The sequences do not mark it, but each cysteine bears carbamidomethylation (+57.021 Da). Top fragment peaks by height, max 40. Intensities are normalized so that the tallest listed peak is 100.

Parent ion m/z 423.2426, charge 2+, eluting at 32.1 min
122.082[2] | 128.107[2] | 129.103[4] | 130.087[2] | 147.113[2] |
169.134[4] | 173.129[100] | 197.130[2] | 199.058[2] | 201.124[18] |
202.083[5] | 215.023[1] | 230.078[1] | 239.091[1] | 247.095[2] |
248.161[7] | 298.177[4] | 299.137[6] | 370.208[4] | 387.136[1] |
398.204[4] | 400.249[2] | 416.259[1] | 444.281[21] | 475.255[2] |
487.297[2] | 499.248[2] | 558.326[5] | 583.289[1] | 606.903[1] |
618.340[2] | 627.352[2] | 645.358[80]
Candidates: {"SISNPVTK": 0.99}
Calculated monoisotopic mass: 844.4654 Da
Precursor mass error: +6.2 ppm
Share of listed intensity explained: 91%
Bond coverage: 6 of 7
Organism: Homo sapiens
Observed mass: 844.471 Da
Order not fixed by the main ion series: S1-I2
Matched peaks: 129.103 -> y1-H2O+, 130.087 -> y1-NH3+, 147.113 -> y1+, 169.134 -> internal-PV-CO, 173.129 -> a2+, 197.130 -> internal-PV, 201.124 -> b2+, 202.083 -> internal-SN, 248.161 -> y2+, 298.177 -> internal-PVT, 299.137 -> internal-SNP, 398.204 -> internal-SNPV, 444.281 -> y4+, 499.248 -> b5+, 558.326 -> y5+, 627.352 -> y6-H2O+, 645.358 -> y6+

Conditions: Sampled organism(s): Homo sapiens. Ions fragmented via HCD.